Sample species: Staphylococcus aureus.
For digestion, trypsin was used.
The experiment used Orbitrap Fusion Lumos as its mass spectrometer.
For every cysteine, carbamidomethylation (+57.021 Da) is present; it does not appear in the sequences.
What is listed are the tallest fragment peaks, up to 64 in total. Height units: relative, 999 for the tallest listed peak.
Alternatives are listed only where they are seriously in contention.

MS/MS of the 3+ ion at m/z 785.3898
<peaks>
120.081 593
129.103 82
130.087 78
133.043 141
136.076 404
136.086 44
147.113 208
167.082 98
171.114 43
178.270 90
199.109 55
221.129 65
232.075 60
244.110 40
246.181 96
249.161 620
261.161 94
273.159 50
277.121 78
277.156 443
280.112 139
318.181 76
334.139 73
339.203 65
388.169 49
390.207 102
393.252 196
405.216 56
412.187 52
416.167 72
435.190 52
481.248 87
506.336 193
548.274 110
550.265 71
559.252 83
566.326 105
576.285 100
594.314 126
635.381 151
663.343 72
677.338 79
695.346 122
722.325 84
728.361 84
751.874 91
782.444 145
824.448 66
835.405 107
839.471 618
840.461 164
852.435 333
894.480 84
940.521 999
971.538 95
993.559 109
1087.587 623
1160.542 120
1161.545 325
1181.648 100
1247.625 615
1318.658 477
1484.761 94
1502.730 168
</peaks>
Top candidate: YLFGLSGNPSACFTGFELFVK
Confidence: 0.99
Chemical formula: C112H160N24O30S; Monoisotopic mass: 2353.1453 Da; Stretches of unproven order: Y1-L2, F3-G4, L5-N8, P9-S10
Labelled peaks:
imm F 120.081
y1-H2O 129.103
y1-NH3 130.087
imm C(cam) 133.043
imm Y 136.076
y1 147.113
internal GL 171.114
internal AC 232.075
y2 246.181
a2 249.161
internal LF 261.161
internal FE 277.121
b2 277.156
internal LFG 318.181
internal GFE 334.139
internal FEL 390.207
y3 393.252
internal FGLS 405.216
internal TGFE 435.190
b4 481.248
y4 506.336
y5 635.381
y13^2+ 751.874
y6 782.444
b8-NH3 835.405
y7 839.471
b8 852.435
y8 940.521
y9 1087.587
y10 1247.625
y11 1318.658
y13 1502.730